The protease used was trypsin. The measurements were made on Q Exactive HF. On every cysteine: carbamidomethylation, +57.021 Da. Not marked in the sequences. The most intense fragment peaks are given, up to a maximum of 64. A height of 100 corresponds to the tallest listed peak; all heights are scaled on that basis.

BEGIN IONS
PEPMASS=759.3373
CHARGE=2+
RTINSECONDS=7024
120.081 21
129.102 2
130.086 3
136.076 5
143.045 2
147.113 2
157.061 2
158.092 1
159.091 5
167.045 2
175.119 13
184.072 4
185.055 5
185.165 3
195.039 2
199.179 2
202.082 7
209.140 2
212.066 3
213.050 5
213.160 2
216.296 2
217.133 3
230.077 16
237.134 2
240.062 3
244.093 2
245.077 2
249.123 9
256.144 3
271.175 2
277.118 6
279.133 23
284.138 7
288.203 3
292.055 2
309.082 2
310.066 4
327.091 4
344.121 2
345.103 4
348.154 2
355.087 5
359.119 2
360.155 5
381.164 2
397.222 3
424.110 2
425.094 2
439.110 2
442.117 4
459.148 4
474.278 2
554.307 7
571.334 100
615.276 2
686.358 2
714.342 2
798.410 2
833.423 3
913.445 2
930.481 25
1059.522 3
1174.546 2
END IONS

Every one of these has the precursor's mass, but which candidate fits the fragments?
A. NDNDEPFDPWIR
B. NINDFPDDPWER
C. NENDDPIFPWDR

Result: A, NDNDEPFDPWIR.

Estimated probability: 99%
Fragment annotation: 175.119 [y1+], 288.203 [y2+], 474.278 [y3+], 571.334 [y4+], 686.358 [y5+], 833.423 [y6+], 930.481 [y7+], 1059.522 [y8+], 1174.546 [y9+], 230.077 [b2+], 344.121 [b3+], 459.148 [b4+], 158.092 [y1-NH3+], 271.175 [y2-NH3+], 554.307 [y4-NH3+], 913.445 [y7-NH3+], 212.066 [b2-H2O+], 213.050 [b2-NH3+], 327.091 [b3-NH3+], 442.117 [b4-NH3+], 202.082 [a2+], 245.077 [DE internal], 256.144 [PW-CO internal], 284.138 [PW internal], 345.103 [DND internal], 359.119 [NDE internal], 360.155 [PFD internal], 397.222 [PWI internal], 120.081 [immonium F], 159.091 [immonium W]